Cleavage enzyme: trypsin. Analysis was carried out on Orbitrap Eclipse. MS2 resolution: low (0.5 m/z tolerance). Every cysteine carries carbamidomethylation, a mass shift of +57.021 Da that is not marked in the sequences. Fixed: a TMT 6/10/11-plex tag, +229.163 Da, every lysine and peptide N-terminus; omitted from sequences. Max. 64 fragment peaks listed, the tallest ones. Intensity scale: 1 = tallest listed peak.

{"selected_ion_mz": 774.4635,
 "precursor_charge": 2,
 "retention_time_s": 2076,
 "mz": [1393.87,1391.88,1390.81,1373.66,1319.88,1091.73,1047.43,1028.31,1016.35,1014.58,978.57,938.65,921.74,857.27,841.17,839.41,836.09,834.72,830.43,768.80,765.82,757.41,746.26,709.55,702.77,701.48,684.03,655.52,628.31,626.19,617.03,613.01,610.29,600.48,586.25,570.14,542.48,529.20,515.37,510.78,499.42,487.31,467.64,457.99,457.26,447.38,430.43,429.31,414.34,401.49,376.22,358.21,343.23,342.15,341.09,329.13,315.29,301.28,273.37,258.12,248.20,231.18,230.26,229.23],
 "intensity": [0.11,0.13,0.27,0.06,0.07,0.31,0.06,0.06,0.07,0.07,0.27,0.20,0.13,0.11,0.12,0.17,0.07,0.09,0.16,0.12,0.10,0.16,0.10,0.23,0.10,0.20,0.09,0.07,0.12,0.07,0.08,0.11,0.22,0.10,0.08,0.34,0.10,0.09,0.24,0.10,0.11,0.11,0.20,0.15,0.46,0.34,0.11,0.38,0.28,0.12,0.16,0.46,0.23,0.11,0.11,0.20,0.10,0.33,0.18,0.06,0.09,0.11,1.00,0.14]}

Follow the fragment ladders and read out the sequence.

For the precursor at m/z 774.4635 in charge state 2+, the neutral mass is 1546.912 Da.

Here is the y series, read from the C-terminus and starting from water plus a proton (19.018):
y1 376.22: +357.20 = K(+229.16)
y2 447.38: +71.16 = A
y3 610.29: +162.91 = Y
y4 709.55: +99.26 = V
y6 921.74: +212.19 = possibly D + P, or L/I + V
y7 978.57: +56.83 = G
y8 1091.73: +113.16 = L/I
How far from the last y ion to MH+? 456.19 = possibly A + R, or L/I + N, or Q + V, after taking off the terminal +229.16

b series (read from the N-terminus; start 1.007, a proton):
b1 301.28: +300.27 = A with the terminal +229.16
b2 358.21: +56.93 = G
b3 457.26: +99.05 = V
b4 570.14: +112.88 = L/I
b? 839.41: +269.27 = possibly L/I + R
b? 938.65: +99.24 = V
Going from the last b ion to the whole peptide (MH+ minus water): 591.26 = an unassigned stretch

Putting the steps together: AGVLG{212.19}VYAK. This is not a full sequence. Mass does not tell L from I, so L stands for either.

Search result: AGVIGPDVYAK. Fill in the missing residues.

The gap of 212.19 is PD, calculated 212.080.
Its calculated mass is 1546.912 Da, and the precursor gives 1546.912.

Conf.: 99%
Identified fragments:
273.37: a1
301.28: b1
358.21: b2
376.22: y1
429.31: a3
447.38: y2
457.26: b3
542.48: a4
570.14: b4
610.29: y3
709.55: y4
839.41: b7
921.74: y6
938.65: b8
978.57: y7
1091.73: y8